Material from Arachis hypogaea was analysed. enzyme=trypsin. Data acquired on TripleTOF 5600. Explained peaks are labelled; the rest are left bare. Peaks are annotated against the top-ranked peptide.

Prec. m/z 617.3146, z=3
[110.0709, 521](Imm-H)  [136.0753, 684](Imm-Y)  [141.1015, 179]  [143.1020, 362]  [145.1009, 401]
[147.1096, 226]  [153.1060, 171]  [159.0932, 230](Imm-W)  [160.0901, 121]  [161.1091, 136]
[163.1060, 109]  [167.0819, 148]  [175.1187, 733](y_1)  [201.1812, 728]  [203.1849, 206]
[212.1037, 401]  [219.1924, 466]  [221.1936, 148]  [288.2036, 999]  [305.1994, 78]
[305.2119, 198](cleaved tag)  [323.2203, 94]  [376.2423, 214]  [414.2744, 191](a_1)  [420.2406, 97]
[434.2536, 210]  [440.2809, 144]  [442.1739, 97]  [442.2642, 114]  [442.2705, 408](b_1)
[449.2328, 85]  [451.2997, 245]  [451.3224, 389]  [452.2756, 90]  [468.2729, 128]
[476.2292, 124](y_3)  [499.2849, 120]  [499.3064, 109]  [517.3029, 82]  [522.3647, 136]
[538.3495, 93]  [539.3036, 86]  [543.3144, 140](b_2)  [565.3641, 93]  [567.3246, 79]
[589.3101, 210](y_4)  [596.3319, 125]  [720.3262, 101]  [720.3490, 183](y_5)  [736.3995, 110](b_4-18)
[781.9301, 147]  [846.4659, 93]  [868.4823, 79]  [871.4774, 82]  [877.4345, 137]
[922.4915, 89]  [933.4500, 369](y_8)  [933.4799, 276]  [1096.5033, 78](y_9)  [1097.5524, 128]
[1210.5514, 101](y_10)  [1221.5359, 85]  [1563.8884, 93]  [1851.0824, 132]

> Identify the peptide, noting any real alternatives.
{"[iTRAQ8plex]-HTPNYGGVMLWDR": 0.99}

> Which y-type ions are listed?
y1, y3, y4, y5, y8, y9 and y10.